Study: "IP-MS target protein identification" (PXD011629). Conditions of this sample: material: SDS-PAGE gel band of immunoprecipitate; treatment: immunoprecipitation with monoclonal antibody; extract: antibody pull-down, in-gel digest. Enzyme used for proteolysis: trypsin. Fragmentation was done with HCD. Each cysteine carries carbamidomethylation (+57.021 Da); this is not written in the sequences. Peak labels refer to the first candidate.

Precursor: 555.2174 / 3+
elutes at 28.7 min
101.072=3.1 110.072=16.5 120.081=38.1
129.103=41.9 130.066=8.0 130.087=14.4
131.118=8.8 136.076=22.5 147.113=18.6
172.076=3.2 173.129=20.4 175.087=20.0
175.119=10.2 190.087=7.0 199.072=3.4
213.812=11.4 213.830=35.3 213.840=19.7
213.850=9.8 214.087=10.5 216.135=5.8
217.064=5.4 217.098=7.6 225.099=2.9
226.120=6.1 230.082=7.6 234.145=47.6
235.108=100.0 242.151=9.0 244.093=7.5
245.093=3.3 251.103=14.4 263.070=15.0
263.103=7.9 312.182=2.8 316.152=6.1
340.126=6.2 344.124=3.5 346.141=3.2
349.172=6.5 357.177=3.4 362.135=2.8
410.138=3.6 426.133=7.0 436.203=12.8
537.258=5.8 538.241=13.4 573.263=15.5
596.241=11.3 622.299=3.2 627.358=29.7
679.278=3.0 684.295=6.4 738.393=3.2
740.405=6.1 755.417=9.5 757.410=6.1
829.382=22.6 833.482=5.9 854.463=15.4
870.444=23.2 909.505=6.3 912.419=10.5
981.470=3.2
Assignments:
147.11	y1
234.15	y2
349.17	y3
436.20	y4
573.26	y5
829.38	y8
263.10	b2
410.14	b3
129.10	y1-H2O
130.09	y1-NH3
216.14	y2-H2O
684.30	y6-NH3
912.42	y9-CH4SO
245.09	b2-H2O
346.14	b3-CH4SO
235.11	a2
225.10	HS internal
263.07	M[Oxidation]D internal
340.13	HSD internal
426.13	M[Oxidation]DY internal
101.07	immonium Q
110.07	immonium H
120.08	immonium F
136.08	immonium Y
First choice: DFM[Oxidation]DYM[Oxidation]GAQHSDSK 99%
Modified residues: oxidation on M3 and oxidation on M6
Elemental formula: C68H98N18O27S2
Theoretical neutral mass: 1662.6290 Da
Error: +0.8 ppm
Intensity explained: 53%
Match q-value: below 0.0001
Organism: Homo sapiens
Order not shown by the fragments: D1-F2, D4-M6, G7-Q9